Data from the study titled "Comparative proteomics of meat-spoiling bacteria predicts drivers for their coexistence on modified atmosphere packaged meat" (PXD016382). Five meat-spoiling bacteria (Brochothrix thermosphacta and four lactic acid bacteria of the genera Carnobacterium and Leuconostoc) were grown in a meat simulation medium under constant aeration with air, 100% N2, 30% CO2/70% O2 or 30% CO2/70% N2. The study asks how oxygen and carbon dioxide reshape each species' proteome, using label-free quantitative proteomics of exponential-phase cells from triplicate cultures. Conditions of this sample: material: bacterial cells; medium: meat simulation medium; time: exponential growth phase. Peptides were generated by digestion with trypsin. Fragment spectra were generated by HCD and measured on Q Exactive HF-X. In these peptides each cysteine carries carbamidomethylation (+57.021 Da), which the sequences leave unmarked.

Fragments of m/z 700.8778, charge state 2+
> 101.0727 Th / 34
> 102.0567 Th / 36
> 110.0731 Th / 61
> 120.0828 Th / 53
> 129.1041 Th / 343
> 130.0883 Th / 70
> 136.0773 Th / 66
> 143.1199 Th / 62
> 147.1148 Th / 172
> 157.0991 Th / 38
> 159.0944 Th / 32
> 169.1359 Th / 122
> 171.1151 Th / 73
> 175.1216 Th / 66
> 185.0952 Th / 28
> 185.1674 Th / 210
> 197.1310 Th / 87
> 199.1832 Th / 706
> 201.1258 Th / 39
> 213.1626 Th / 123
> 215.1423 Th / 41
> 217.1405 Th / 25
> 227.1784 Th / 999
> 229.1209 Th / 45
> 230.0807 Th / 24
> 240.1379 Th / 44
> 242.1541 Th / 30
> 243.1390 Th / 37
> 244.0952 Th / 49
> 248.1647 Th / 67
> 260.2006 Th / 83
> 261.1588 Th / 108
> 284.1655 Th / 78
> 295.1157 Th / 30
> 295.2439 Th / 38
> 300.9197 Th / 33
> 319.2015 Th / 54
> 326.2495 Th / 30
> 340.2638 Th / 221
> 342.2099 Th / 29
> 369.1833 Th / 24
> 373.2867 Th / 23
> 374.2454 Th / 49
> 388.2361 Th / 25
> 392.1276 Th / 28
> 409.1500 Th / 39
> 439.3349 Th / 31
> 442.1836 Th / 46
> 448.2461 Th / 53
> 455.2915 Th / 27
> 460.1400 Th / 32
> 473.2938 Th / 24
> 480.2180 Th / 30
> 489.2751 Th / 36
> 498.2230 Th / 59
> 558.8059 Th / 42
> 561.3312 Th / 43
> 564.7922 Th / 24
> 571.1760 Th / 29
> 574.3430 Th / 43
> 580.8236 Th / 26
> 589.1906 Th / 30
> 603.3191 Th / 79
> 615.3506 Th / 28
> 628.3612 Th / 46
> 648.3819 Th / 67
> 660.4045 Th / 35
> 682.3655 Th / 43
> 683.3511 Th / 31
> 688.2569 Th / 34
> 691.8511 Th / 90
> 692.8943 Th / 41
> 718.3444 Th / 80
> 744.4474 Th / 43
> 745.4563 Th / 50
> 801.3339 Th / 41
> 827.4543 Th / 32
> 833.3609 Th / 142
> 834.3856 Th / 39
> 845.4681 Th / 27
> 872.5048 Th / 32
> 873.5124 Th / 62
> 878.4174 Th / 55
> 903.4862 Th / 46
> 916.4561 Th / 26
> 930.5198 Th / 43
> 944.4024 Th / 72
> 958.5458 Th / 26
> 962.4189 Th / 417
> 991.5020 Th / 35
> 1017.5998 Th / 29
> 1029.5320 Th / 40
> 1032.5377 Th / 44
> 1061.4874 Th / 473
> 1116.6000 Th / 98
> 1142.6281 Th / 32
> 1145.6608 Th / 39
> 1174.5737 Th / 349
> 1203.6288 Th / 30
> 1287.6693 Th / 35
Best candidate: ILIVEDDNDINK
Probability: 99%
Elemental formula: C60H101N15O23
Theoretical neutral mass: 1399.7195 Da
Explained intensity: 59%
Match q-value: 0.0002
Order not shown by the fragments: E5-D6
Identified fragments: b2 (227.1784), a2 (199.1832), y9 (1061.4874), y8 (962.4189), y10 (1174.5737), y1-H2O (129.1041), b3 (340.2638), int. IV-CO (185.1674), y1 (147.1148), int. IV (213.1626), y2 (261.1588), y6 (718.3444), y5 (603.3191), y8-H2O (944.4024), y1-NH3 (130.0883), y3 (374.2454), int. VE (229.1209), int. VE-CO (201.1258), y4 (489.2751), imm. E (102.0567), y11 (1287.6693), int. DDND (460.1400), b4 (439.3349), int. LIV (326.2495), int. IVE (342.2099), int. LIVE (455.2915), int. DN (230.0807)
Further peaks fit a co-eluting peptide: KQQSEVSELLLK [z=2] - y2 (260.2006), y3 (373.2867), y9 (1017.5998), b9 (1029.5320), b10 (1142.6281), y10 (1145.6608)